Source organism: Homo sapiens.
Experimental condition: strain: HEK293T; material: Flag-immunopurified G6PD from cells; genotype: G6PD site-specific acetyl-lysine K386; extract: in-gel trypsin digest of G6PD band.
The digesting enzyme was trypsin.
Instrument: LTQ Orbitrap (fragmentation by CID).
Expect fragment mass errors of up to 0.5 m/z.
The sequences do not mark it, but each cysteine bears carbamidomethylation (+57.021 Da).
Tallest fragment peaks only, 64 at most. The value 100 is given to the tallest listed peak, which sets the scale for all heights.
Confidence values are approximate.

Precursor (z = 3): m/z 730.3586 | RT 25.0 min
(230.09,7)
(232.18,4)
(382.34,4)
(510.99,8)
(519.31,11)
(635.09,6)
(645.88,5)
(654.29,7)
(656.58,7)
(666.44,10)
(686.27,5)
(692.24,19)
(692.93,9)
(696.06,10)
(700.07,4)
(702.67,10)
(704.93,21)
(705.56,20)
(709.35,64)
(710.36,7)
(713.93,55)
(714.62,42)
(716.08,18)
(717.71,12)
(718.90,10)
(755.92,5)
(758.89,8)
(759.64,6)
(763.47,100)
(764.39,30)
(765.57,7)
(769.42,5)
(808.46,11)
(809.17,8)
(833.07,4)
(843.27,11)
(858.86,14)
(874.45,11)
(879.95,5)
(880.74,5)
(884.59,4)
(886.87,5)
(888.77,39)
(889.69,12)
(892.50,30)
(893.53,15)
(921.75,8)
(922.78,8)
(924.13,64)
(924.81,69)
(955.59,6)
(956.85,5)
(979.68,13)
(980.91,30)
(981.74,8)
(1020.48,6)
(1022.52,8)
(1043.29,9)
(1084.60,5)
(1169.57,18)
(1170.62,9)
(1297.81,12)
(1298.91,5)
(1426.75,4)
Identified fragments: no assignments
Match: no peptide assigned